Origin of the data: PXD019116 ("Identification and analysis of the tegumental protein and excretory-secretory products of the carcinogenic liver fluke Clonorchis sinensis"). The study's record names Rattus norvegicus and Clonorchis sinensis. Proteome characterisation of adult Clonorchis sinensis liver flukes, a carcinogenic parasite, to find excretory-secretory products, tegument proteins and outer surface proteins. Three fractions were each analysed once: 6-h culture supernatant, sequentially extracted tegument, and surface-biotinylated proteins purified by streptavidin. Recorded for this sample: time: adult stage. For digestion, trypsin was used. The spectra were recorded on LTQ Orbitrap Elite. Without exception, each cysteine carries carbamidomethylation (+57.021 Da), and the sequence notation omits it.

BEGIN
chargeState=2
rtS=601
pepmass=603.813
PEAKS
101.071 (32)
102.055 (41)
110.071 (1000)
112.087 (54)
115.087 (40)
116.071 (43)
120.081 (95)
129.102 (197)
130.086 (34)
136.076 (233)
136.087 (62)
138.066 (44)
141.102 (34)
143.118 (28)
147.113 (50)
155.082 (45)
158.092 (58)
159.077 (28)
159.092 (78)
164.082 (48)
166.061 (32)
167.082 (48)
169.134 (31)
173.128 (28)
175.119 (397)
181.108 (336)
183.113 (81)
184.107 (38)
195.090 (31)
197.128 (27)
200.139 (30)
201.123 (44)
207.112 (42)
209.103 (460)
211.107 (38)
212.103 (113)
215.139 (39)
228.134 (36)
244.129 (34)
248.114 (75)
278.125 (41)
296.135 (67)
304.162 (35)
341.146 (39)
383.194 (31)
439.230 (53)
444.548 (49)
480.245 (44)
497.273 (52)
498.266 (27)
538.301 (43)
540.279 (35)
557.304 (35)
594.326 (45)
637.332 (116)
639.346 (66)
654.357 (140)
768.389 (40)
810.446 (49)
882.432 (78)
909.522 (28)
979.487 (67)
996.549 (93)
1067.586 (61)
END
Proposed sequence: INPNETVTYR
Match confidence: 99%
Close rivals: none in contention
Modified residues: none
Theoretical neutral mass: 1205.6041 Da
Neutral mass: 1205.611 Da
Order not shown by the fragments: I1-N2, T8-Y9
Ion assignments: E immonium at 102.055, R-NH3 immonium at 112.087, Y immonium at 136.076, y1-NH3 at 158.092, y1 at 175.119, a2 at 200.139, b2-NH3 at 211.107, b2 at 228.134, internal PNE at 341.146, b4 at 439.230, y4 at 538.301, y5 at 639.346, b7 at 768.389, y7 at 882.432, y8 at 979.487
Looks chimeric with: HASVGVPPGLDR, charge 2, m/z 602.83; its peaks: b2 at 209.103, b3 at 296.135, y5 at 557.304, y6 at 654.357, y8 at 810.446, y10 at 996.549, y11 at 1067.586